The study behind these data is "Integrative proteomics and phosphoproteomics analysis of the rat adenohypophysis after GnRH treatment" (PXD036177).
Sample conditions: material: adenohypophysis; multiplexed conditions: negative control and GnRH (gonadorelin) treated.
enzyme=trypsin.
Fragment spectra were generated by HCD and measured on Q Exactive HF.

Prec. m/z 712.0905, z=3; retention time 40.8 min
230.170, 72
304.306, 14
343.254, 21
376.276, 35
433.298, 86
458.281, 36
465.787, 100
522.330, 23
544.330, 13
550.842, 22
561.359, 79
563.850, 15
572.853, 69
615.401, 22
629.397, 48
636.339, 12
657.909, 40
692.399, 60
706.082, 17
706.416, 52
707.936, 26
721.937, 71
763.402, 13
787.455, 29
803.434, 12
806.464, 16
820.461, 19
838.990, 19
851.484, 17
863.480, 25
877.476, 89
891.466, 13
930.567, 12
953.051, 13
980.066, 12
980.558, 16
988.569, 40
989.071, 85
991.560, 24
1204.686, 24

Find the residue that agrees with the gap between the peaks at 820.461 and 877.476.
Observed 57.015, residue mass 57.021, matched to glycine (G).

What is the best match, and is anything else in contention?
(+229.16)-LDK(+229.16)DLTIGQMQGK(+229.16) 0.99

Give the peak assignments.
[(376.28, "y1"), (433.30, "y2"), (561.36, "y3"), (692.40, "y4"), (820.46, "y5"), (877.48, "y6"), (1204.69, "y9"), (838.99, "y11 2+"), (343.25, "b1"), (458.28, "b2"), (930.57, "b4"), (465.79, "b4 2+"), (522.33, "b5 2+"), (572.85, "b6 2+"), (629.40, "b7 2+"), (657.91, "b8 2+"), (721.94, "b9 2+"), (787.46, "b10 2+"), (851.48, "b11 2+"), (544.33, "y3-NH3"), (803.43, "y5-NH3"), (563.85, "b6-H2O 2+"), (706.08, "prec-H2O 3+"), (706.42, "prec-NH3 3+"), (230.17, "intact tag")]

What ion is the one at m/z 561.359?
At m/z 561.359: y3, corresponding to the last 3 residues (QGK), charge 1+.

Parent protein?
Protein phosphatase methylesterase 1 (Ppme1, Q4FZT2), residues 326 to 338.

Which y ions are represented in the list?
y1, y2, y3, y4, y5, y6, y9 and y11.